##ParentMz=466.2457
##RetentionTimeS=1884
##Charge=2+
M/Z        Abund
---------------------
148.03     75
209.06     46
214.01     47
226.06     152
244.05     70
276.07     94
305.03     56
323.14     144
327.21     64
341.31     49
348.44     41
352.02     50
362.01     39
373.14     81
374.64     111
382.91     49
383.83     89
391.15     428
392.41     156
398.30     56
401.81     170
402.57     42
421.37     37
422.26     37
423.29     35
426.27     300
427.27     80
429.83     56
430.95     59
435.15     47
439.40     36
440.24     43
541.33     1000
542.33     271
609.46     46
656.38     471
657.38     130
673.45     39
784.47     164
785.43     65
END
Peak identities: 148.03 [y1], 276.07 [y2], 327.21 [b3], 373.14 [y3-H2O], 383.83 [b7-H2O 2+], 391.15 [y3], 398.30 [a4], 426.27 [b4], 427.27 [b4 isotope], 541.33 [b5], 542.33 [b5 isotope], 656.38 [b6], 657.38 [b6 isotope], 784.47 [b7], 785.43 [b7 isotope]
Best match: GRIVDDKE, 99%
Matched intensity: 67%
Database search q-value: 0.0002
From protein: Glutamate synthase [NADH] (glt1, Q9C102)
Precursor neutral mass: 930.477 Da

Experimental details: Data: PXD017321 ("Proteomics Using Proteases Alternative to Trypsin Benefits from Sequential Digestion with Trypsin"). The biological material was derived from Schizosaccharomyces pombe OY26. Experimental condition: strain: oy26; material: whole cell lysate; extract: in-gel digest with GluC. The proteins were cleaved with Glu-C. The instrument was LTQ Orbitrap Elite, and the fragmentation method was CID. Fragments were measured at unit resolution, so match them within 0.5 m/z.